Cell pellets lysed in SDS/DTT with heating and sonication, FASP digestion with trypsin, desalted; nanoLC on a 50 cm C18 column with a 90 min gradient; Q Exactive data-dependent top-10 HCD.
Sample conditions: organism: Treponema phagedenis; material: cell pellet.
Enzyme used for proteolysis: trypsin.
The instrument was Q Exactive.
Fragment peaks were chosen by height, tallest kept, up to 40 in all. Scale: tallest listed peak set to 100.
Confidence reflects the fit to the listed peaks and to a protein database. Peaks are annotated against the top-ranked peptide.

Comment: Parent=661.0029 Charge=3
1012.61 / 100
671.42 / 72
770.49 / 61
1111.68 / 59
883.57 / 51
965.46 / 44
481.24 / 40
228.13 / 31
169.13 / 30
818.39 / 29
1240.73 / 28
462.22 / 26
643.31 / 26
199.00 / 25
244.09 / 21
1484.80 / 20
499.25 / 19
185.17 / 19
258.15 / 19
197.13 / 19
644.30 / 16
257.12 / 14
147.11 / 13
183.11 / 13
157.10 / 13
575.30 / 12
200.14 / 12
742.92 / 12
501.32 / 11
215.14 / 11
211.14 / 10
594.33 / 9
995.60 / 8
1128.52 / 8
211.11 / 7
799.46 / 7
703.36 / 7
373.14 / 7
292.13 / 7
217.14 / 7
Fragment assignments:
147.11  y1
462.22  y4
575.30  y5
703.36  y6
818.39  y7
965.46  y8
1128.52  y9
499.25  b5
258.15  y2-H2O
481.24  b5-H2O
594.33  b6-H2O
215.14  a2
257.12  internal ANA
Proposed sequence: EIANALQLYFDQIGEEK
Certainty: 0.99
Modifications: none
Formula: C89H137N21O30
Monoisotopic mass: 1979.9840 Da
Cleavages seen: 8 of 16
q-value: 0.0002
From protein: ATPase (FUT82_06425, A0A0B7GVU4)
Position in protein: 85-101
Order not shown by the fragments: E1-A5, L6-L8, G14-E16